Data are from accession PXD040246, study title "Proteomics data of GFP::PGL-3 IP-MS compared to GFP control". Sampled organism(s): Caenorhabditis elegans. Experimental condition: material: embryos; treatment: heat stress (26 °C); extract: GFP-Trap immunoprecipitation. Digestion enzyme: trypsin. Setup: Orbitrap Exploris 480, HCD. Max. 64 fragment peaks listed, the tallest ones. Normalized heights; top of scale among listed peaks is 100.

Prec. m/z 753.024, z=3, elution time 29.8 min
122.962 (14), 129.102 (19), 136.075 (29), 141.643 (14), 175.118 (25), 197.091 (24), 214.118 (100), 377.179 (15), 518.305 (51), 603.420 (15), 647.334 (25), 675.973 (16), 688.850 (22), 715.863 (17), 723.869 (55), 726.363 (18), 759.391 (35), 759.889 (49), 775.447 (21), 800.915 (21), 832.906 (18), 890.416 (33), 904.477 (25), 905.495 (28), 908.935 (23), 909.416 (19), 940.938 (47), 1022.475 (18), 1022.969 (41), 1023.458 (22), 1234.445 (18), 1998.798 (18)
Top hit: VNYTDM(ox)AAGNNSVEKEPVFR 99%
Theoretical neutral mass: 2256.0481 Da; Bond coverage: 10 of 19; From protein: Cohesin subunit scc-3 (scc-3, Q19555); Position in protein: 21-40; Observed mass: 2256.050 Da; Stretches of unproven order: V1-N2, A8-V13, K15-E16, P17-F19
What each peak is:
Y immonium 136.08
y1 175.12
b2-NH3 197.09
b2 214.12
b3 377.18
y4 518.31
y13++ 723.87
y14++ 759.39
y14++ M+1 759.89
y6 775.45
y15++ 832.91
y16++ 890.42
y7 904.48
y17-CH4SO++ 908.94
y17++ 940.94
y18++ 1022.48
y18++ M+1 1022.97